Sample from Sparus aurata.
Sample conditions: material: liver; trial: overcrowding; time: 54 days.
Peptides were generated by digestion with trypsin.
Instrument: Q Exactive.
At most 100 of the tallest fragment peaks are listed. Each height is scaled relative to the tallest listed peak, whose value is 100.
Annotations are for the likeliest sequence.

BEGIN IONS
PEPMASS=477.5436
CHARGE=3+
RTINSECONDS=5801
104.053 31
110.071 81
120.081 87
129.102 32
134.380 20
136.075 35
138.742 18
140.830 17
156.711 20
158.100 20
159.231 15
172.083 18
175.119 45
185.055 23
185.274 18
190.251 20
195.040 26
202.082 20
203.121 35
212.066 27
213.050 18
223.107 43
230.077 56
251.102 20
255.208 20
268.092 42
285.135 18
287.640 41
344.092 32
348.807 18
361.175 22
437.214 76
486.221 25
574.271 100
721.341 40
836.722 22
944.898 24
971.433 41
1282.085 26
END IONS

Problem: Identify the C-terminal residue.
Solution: It is arginine (R).

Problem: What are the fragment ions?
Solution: 104.053 -> immonium M; 110.071 -> immonium H; 120.081 -> immonium F; 136.075 -> immonium Y; 175.119 -> y1; 202.082 -> a2; 212.066 -> b2-H2O; 213.050 -> b2-NH3; 223.107 -> int SY-CO; 230.077 -> b2; 251.102 -> int SY; 285.135 -> int FH; 287.640 -> y4++; 344.092 -> b3-NH3; 361.175 -> y5++; 437.214 -> y3; 486.221 -> y7++; 574.271 -> y4; 721.341 -> y5; 971.433 -> y7

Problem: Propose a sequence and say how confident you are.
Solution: DNMVSYFHFDR
P(correct): 99%